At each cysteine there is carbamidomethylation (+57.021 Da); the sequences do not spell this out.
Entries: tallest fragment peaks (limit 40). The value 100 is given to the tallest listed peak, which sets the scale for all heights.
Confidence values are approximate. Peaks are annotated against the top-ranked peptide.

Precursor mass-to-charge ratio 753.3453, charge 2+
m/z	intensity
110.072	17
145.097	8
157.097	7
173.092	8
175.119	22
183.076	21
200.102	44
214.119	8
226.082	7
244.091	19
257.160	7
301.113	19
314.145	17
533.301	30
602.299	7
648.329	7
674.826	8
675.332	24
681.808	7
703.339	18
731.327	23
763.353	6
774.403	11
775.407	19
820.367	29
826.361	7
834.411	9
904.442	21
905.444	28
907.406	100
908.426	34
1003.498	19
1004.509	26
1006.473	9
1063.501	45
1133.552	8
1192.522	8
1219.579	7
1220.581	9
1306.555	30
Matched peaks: 175.119 = y(1); 533.301 = y(5); 648.329 = y(6); 763.353 = y(7); 820.367 = y(8); 907.406 = y(9); 1006.473 = y(10); 1063.501 = y(11); 1192.522 = y(12); 1306.555 = y(13); 200.102 = b(2); 314.145 = b(3); 183.076 = b(2)-NH3; 157.097 = internal GV; 226.082 = internal NE-H2O; 244.091 = internal NE; 301.113 = internal NEG
Interpretation: AQNEGVSGDDGSTLR
Certainty: confident
Mods: none
Theoretical neutral mass: 1504.6754 Da
Cleavages seen: 10 of 14
Protein match: C-5 cytosine-specific DNA methylase superfamily protein (TGGT1_243610, S7UEF7)
Protein's organism: Toxoplasma gondii

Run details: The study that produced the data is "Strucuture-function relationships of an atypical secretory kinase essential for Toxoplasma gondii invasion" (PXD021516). Sample from Toxoplasma gondii GT1. Toxoplasma gondii tachyzoites with the rhoptry kinase RON13 knocked down were compared with parental parasites. RON4 was immunoprecipitated and analysed by mass spectrometry to study the RON complex. The study aims to show how RON13 affects phosphorylation and invasion. The peptides result from digestion with trypsin. The instrument in this experiment was Q Exactive Plus.